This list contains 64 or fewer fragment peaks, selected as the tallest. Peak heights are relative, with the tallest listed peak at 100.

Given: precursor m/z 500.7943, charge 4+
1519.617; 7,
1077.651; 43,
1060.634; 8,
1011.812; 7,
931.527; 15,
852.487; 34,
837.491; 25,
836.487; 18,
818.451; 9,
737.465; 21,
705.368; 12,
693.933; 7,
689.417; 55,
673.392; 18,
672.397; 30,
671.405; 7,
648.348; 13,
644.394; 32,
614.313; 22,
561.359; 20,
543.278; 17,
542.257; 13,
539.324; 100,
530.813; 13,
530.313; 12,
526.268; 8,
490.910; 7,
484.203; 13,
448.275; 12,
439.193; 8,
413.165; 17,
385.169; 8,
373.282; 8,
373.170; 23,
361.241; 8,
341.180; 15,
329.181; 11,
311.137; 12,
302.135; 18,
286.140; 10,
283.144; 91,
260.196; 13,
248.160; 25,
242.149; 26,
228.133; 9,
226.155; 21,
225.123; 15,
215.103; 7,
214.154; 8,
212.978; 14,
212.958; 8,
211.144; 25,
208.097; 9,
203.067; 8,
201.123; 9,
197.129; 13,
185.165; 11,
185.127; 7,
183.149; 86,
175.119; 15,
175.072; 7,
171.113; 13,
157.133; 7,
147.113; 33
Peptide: LQSDVAVPIPKDHQVLIK - confident, 99%
Elemental formula: C91H154N24O26 | Theoretical neutral mass: 1999.1466 Da | Source protein: Zeta-crystallin (CRYZ, O97764) | Position in protein: 24-41 | Order taken from the database: L1-Q2, D4-V5, P8-I9, P10-K11, H13-V15
Fragment ions: 147.113 (y1); 260.196 (y2); 373.282 (y3); 737.465 (y6); 852.487 (y7); 1077.651 (y9); 539.324 (y9²⁺); 644.394 (y11²⁺); 693.933 (y12²⁺); 836.487 (y15²⁺); 242.149 (b2); 329.181 (b3); 543.278 (b5); 614.313 (b6); 530.313 (y9-H2O²⁺); 530.813 (y9-NH3²⁺); 225.123 (b2-NH3); 214.154 (a2); 286.140 (internal DVA); 302.135 (internal SDV); 341.180 (internal PKD); 373.170 (internal SDVA); 705.368 (internal PKDHQV)

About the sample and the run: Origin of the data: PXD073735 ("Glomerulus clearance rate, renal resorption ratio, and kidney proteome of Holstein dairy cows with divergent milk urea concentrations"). Derived from Bos taurus. The study asks why Holstein dairy cows with high milk urea concentrations have lower renal clearance of urea, uric acid and creatinine. It compares renal clearance and the kidney cortex and medulla proteome of 9 high-milk-urea cows with 9 low-milk-urea cows kept on the same diet. Experimental condition: strain: German Holstein; material: kidney cortex and medulla; medium: total mixed ration, 15% crude protein. For digestion, trypsin was used. Data were collected on Q Exactive HF.